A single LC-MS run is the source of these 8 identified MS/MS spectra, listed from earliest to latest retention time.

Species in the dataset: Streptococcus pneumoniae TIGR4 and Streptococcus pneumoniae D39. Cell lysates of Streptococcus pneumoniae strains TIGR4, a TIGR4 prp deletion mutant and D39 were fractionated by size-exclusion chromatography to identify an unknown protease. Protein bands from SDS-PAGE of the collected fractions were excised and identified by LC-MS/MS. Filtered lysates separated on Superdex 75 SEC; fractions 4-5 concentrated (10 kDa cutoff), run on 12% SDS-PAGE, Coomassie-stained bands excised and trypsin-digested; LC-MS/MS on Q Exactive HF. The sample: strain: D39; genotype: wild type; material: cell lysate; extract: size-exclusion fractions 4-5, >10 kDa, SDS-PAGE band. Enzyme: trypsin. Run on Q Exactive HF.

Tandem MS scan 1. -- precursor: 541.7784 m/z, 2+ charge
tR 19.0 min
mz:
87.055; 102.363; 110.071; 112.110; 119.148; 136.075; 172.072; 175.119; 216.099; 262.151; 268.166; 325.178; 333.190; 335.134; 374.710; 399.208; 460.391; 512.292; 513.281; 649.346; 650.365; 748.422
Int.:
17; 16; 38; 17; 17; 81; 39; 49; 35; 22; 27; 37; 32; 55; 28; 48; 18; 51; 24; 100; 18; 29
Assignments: y(1) +R at 175.119 | y(2) +S at 262.151 | y(3) +H at 399.208 | y(4) +L at 512.292 | y(5) +H at 649.346 | y(5) 2+ at 325.178 | y(6) +V at 748.422 | y(6) 2+ at 374.710 | b(2) +NG at 172.072 | b(3) +Y at 335.134 | a(1) at 87.055 | internal YVHL at 513.281 | immonium H at 110.071 | immonium Y at 136.075
Peptide: NGYVHLHSR
Assignment confidence: almost certain
Alternative assignments: n/a
PTMs: none
Elemental formula: C47H71N17O13
Bond coverage: 7 of 8
Source protein: DNA-directed RNA polymerase subunit beta' (rpoC, Q04IK7)

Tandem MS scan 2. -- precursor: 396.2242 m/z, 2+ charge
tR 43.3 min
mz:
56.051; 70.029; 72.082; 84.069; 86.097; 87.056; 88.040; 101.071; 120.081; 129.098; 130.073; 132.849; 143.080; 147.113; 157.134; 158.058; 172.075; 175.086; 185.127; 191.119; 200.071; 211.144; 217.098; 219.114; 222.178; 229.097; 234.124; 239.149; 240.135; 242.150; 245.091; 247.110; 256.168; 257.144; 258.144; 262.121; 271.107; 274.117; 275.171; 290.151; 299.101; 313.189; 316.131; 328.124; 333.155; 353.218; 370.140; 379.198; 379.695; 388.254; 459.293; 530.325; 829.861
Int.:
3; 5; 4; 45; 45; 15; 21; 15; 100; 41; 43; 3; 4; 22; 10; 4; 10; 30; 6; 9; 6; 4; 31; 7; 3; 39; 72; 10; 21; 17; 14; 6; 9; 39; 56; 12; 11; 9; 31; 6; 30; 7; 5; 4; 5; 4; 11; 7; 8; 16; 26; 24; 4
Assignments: y(1) +K at 147.113 | y(2) +Q at 275.171 | y(3) +I at 388.254 | y(4) +A at 459.293 | y(5) +A at 530.325 | b(2) +NF at 262.121 | b(3) +A at 333.155 | y(2)-NH3 at 258.144 | b(2)-NH3 at 245.091 | b(3)-NH3 at 316.131 | a(1) at 87.056 | a(2) at 234.124 | internal AA at 143.080 | internal AI-CO at 157.134 | internal AI at 185.127 | internal FA-CO at 191.119 | internal FA at 219.114 | internal IQ at 242.150 | internal AAI at 256.168 | internal FAA at 290.151 | internal AIQ at 313.189 | immonium L/I at 86.097 | immonium Q at 101.071 | immonium F at 120.081
Peptide: NFAAIQK
Assignment confidence: almost certain
Alternative assignments: n/a
PTMs: none
Elemental formula: C36H58N10O10
Bond coverage: 5 of 6
Source protein: Glycosyl transferase, group 2 family protein (cps2F, A0A0H2ZPF7)

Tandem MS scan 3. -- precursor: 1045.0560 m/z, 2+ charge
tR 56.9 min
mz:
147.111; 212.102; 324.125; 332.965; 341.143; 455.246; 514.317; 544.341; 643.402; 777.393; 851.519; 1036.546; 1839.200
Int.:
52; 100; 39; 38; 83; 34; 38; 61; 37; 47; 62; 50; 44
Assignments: y(1) +K at 147.111 | y(6) at 544.341 | y(7) +V at 643.402 | y(9) +HA at 851.519 | b(2) +NP at 212.102 | b(3) +E at 341.143 | precursor-NH3 2+ at 1036.546
Peptide: NPELENKDQVAHAVGVGAIK
Assignment confidence: highly likely
Alternative assignments: n/a
PTMs: none
Elemental formula: C90H149N27O30
Bond coverage: 6 of 19
Source protein: Arginine--tRNA ligase (argS, Q04I94)

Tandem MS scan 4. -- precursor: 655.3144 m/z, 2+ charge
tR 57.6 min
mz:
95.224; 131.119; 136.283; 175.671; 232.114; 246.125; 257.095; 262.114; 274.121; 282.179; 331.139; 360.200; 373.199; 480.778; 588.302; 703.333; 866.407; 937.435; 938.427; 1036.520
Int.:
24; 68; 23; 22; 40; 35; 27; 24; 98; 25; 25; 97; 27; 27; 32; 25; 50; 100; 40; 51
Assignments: y(3) +GQR at 360.200 | y(5) +LD at 588.302 | y(6) +D at 703.333 | y(7) +Y at 866.407 | y(8) +A at 937.435 | y(9) +V at 1036.520 | b(2) +IC[Carbamidomethyl] at 274.121 | a(2) at 246.125
Peptide: IC[Carbamidomethyl]VAYDLDGQR
Assignment confidence: almost certain
Alternative assignments: n/a
PTMs: carbamidomethylation on C2
Elemental formula: C55H88N16O19S
Bond coverage: 6 of 10
Source protein: Adenylosuccinate synthetase (purA, Q04N48)

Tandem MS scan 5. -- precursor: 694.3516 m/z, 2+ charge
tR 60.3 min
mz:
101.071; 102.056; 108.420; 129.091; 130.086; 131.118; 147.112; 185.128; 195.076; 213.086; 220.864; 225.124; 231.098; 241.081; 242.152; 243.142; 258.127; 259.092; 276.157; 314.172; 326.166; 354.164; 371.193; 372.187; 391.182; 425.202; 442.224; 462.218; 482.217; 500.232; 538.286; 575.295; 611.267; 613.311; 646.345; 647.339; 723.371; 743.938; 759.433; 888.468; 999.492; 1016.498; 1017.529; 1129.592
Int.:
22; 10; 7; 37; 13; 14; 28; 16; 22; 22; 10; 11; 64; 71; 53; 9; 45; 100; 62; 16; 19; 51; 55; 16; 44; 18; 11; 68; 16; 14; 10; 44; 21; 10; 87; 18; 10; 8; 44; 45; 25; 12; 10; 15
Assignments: y(1) +K at 147.112 | y(2) +E at 276.157 | y(3) +D at 391.182 | y(4) +A at 462.218 | y(5) +L at 575.295 | y(6) +A at 646.345 | y(7) +I at 759.433 | y(8) +E at 888.468 | y(10) +LQ at 1129.592 | b(2) +EE at 259.092 | b(4) +LQ at 500.232 | y(1)-NH3 at 130.086 | y(9)-NH3 at 999.492 | b(2)-H2O at 241.081 | b(3)-H2O at 354.164 | b(4)-H2O at 482.217 | b(5)-H2O at 611.267 | a(1) at 102.056 | a(2) at 231.098 | internal IA at 185.128 | internal EIA at 314.172 | internal ELQ at 371.193 | immonium Q at 101.071
Peptide: EELQEIALADEK
Assignment confidence: almost certain
Alternative assignments: n/a
PTMs: none
Elemental formula: C59H98N14O24
Bond coverage: 9 of 11
Source protein: Leucine--tRNA ligase (leuS, Q04MJ2)

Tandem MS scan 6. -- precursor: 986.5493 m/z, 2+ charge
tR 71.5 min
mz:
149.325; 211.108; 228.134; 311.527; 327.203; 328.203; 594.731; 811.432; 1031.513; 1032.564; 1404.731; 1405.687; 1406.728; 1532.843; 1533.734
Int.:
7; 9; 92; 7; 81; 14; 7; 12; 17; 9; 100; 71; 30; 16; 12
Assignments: y(7) at 811.432 | y(9) +GY at 1031.513 | y(12) +PYI at 1404.731 | b(2) +LN at 228.134 | b(3) +V at 327.203 | b(2)-NH3 at 211.108
Peptide: LNVIKPYIGYPEELPAR
Assignment confidence: highly likely
Alternative assignments: n/a
PTMs: none
Elemental formula: C93H146N22O25
Bond coverage: 5 of 16
Source protein: Endopeptidase O (pepO, A0A0H2ZQ35)

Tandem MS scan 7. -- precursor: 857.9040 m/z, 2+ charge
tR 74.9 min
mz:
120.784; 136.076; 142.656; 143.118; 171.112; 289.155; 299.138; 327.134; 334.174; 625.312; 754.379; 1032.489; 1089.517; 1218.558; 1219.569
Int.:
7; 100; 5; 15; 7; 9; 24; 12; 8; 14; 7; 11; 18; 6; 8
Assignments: y(5) at 625.312 | y(8) +PYF at 1032.489 | y(9) +G at 1089.517 | y(10) +E at 1218.558 | b(2) +GI at 171.112 | b(3) +Y at 334.174 | y(6)-H2O at 754.379 | a(2) at 143.118 | internal YY-CO at 299.138 | internal YY at 327.134 | immonium Y at 136.076 | y(10) iso1 at 1219.569
Peptide: GIYYEGPYFTETFK
Assignment confidence: highly likely
Alternative assignments: n/a
PTMs: none
Elemental formula: C84H111N15O24
Bond coverage: 6 of 13
Source protein: N-acetylglucosamine-6-phosphate deacetylase (nagA, A0A0H2ZNU1)

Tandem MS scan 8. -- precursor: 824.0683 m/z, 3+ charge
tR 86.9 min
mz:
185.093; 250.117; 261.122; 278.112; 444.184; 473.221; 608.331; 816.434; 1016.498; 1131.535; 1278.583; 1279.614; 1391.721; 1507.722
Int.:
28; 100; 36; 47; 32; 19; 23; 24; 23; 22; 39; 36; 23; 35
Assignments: y(5) at 608.331 | y(7) +AH at 816.434 | y(9) +AE at 1016.498 | y(10) +D at 1131.535 | y(11) +F at 1278.583 | y(12) +I at 1391.721 | b(2) +NY at 278.112 | b(15)-H2O at 1507.722 | a(2) at 250.117
Peptide: NYTTVAGTGVDIFDAEAHFLSNK
Assignment confidence: highly likely
Alternative assignments: n/a
PTMs: none
Elemental formula: C110H164N28O37
Bond coverage: 7 of 22
Source protein: Oxidoreductase, pyridine nucleotide-disulfide, class I (SPD_1415, A0A0H2ZMK9)